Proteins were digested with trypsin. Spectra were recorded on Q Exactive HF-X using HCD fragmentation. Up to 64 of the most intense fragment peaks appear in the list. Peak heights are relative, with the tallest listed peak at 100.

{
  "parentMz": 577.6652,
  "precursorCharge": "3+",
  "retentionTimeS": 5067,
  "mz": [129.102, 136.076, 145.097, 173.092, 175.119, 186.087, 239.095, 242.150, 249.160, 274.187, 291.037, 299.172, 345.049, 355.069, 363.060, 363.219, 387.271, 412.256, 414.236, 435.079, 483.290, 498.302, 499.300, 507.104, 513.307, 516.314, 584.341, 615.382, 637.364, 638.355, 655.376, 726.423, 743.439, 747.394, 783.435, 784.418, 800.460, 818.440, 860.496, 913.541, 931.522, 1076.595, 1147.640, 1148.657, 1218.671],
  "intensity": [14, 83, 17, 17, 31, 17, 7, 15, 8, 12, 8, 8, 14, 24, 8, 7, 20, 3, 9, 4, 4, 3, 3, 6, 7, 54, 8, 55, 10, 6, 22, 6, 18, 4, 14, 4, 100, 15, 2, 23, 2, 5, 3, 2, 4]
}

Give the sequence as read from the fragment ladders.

The precursor, m/z 577.6652 with charge state 3+, has neutral mass 1729.974 Da.

y series, C-terminal residue first, counted from water plus a proton (19.018):
y1 175.119: +156.101 = R
y2 274.187: +99.068 = V
y3 387.271: +113.084 = L/I
y4 516.314: +129.043 = E
y5 615.382: +99.068 = V
y6 743.439: +128.057 = Q
y7 800.460: +57.021 = G
y8 913.541: +113.081 = L/I
y10 1147.640: +234.099 = a gap (could be A + Y, or F + S, or H + P, in either order)
y11 1218.671: +71.031 = A
Spacing between the final y ion and MH+: 512.31 = an unread stretch

For the b series, read from the N-terminus and start from a proton (1.007):
b2 173.092: +172.085 = a gap (could be A + T, in either order)
b4 414.236: +241.144 = a gap (could be L/I + Q, in either order)
b5 513.307: +99.071 = V
b6 584.341: +71.034 = A
b7 655.376: +71.035 = A
b8 818.440: +163.064 = Y
b9 931.522: +113.082 = L/I

From these steps alone: {172.085}{241.144}VAAYLGQVELVR. Each L may be isoleucine.

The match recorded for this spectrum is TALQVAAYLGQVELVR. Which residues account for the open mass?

The gap of 172.085 is TA, calculated 172.085.
The gap of 241.144 is LQ, calculated 241.143.
Calculated mass 1729.973 Da; observed 1729.974 Da.

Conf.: confident, 99%
Peaks accounted for: 800.460: y7+ | 136.076: imm Y | 615.382: y5+ | 516.314: y4+ | 175.119: y1+ | 913.541: y8+ | 655.376: b7+ | 387.271: y3+ | 743.439: y6+ | 173.092: b2+ | 145.097: a2+ | 186.087: int. GQ | 818.440: b8+ | 242.150: int. LQ | 783.435: y7-NH3+ | 274.187: y2+ | 637.364: b7-H2O+ | 414.236: b4+ | 584.341: b6+ | 299.172: int. QVA | 363.219: y6-H2O++ | 513.307: b5+ | 726.423: y6-NH3+ | 638.355: b7-NH3+ | 1218.671: y11+ | 1147.640: y10+ | 412.256: int. ALQV | 498.302: y4-H2O+ | 931.522: b9+